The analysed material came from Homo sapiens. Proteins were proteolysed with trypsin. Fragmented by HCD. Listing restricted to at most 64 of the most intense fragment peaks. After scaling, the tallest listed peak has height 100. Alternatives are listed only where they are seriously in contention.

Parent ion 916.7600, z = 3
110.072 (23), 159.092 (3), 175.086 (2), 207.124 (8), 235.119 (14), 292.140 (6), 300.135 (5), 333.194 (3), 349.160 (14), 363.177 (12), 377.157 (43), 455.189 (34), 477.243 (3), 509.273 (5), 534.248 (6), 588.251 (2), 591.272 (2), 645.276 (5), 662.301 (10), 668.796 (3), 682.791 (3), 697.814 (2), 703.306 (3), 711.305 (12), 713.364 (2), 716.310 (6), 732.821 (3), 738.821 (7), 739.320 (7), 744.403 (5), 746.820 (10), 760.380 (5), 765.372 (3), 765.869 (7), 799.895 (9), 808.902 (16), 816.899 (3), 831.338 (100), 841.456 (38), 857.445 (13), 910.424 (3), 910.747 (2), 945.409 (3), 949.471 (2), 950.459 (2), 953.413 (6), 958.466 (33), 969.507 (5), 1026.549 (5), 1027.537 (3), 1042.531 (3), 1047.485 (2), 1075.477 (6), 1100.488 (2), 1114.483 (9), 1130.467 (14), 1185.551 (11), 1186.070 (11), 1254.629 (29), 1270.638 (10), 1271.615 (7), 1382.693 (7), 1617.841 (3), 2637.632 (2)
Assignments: 333.19 (y2 +WK) | 477.24 (y4 +GS) | 744.40 (y7 +PGL) | 841.46 (y8 +P) | 969.51 (y10 +GA) | 1026.55 (y11 +G) | 1254.63 (y13 +PM) | 1382.69 (y15 +GA) | 760.38 (y16^2 +H) | 808.90 (y17^2 +P) | 950.46 (y19^2 +PW) | 662.30 (b7) | 945.41 (b10 +ADP) | 799.90 (y17-H2O^2) | 377.16 (b3-NH3) | 588.25 (b6-NH3) | 645.28 (b7-NH3) | 716.31 (b8-NH3) | 831.34 (b9-NH3) | 1114.48 (b11-NH3) | 703.31 (b14-NH3^2) | 738.82 (b15-NH3^2) | 910.42 (precursor-H2O^3) | 910.75 (precursor-NH3^3) | 207.12 (int HP-CO) | 235.12 (int HP) | 292.14 (int HPG) | 300.14 (int APM) | 349.16 (int HPGG) | 363.18 (int QHP) | 455.19 (int PGGGAD) | 509.27 (int PPGLGS) | 591.27 (int PHGAPM) | 110.07 (imm H) | 159.09 (imm W) | 739.32 (b15-NH3^2 M+1)
Top candidate: QQHPGGGADPWPHGAPMGGAPPGLGSWK via the M+1 peak [likely, 65%] or QQ(deam)HPGGGADPWPHGAPMGGAPPGLGSWK [long shot, 15%] or Q(deam)QHPGGGADPWPHGAPMGGAPPGLGSWK [long shot, 10%]
Source protein: Uronyl 2-sulfotransferase (UST, Q9Y2C2); Taxon: Homo sapiens